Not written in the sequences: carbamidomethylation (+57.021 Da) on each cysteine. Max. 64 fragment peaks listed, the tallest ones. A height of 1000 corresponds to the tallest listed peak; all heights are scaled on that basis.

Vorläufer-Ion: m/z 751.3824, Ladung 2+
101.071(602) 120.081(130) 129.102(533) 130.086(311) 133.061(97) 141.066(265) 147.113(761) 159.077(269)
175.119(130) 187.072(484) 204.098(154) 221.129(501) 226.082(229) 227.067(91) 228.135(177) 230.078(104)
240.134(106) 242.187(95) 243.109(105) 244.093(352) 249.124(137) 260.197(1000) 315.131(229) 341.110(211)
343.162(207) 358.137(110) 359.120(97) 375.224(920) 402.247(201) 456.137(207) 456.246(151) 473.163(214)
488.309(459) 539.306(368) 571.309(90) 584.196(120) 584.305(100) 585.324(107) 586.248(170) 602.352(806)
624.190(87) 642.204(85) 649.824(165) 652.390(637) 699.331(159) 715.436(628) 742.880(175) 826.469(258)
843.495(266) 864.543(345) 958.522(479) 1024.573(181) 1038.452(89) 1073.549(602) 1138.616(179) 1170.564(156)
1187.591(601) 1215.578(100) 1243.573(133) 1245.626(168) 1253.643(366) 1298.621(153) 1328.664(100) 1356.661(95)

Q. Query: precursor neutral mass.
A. Neutral mass: 1500.750 Da; formula: (m/z − 1.00728) × 2.

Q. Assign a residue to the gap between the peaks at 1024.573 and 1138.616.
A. The observed gap, 114.043, agrees with the residue mass of asparagine (N), 114.043.

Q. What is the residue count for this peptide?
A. Number of residues: 12.

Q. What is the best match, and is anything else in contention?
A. TFDNCLVLHNIR
Certainty: 0.99
Other possibilities: none in contention

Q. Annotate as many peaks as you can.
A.
652.390: y5
221.129: a2
539.306: y4
1253.643: y10
864.543: y7
402.247: y3
1024.573: y8
1138.616: y9
249.124: b2
175.119: y1
120.081: immonium F

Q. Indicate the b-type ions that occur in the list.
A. b2.